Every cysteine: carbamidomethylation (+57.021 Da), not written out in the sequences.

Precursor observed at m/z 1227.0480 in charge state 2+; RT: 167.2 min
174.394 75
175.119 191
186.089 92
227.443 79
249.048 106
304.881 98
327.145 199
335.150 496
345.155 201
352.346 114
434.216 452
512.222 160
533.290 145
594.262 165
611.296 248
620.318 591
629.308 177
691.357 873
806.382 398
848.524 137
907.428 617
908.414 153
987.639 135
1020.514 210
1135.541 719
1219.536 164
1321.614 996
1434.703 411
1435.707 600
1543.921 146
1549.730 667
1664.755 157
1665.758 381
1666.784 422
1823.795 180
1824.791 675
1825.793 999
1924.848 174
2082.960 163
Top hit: GQWGTVCDN(deam)LWDLTDASVVCR [99%]
Modified residues: deamidation on N9
Elemental formula: C104H157N29O36S2
Source protein: Galectin-3-binding protein (LGALS3BP, Q08380)
Protein positions: 43-63
Precursor neutral mass: 2452.081 Da
Residues the ladder does not order: G1-Q2, W3-V6
Explained peaks:
y1 175.119
b2 186.089
internal WGT-H2O 327.145
y2 335.150
internal WGT 345.155
y3 434.216
b5-H2O 512.222
y4 533.290
b6-H2O 611.296
y5 620.318
b6 629.308
y6 691.357
y7 806.382
y8 907.428
y9 1020.514
y10 1135.541
y11 1321.614
y12 1434.703
y12 13C 1435.707
y13 1549.730
y14 1664.755
y15 1824.791
y15 13C 1825.793

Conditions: Sample organism: Homo sapiens. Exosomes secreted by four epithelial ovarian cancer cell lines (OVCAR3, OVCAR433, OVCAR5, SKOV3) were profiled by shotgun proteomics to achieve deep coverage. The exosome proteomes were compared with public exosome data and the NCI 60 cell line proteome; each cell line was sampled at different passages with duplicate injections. Experimental condition: strain: OVCAR3; material: exosomes from cell culture; health: epithelial ovarian cancer; method: Q Exactive LC-MS/MS. Digested with trypsin. Fragmentation = HCD.